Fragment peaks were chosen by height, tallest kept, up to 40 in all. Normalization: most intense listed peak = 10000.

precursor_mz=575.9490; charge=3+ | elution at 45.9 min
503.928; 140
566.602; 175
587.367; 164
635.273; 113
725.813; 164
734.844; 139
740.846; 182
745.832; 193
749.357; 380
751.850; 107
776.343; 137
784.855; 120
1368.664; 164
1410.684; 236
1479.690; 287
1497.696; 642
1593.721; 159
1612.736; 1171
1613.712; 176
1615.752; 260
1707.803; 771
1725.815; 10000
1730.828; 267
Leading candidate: IDSPGGSALTSDLIWR with a potassium ion in place of a proton (+37.956 Da) (unlocalised) (prob. 40%) / other (prob. 60%)
Peak labels:
- parent, 1725.815
- y15, 1612.736
- y14, 1497.696
- y14^2, 749.357
- y14-H2O, 1479.690
- y13, 1410.684
- y14-NH3^2, 740.846
- y4, 587.367

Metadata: Taxonomy: Flavobacterium johnsoniae. Proteins were digested with trypsin. The instrument was timsTOF Pro.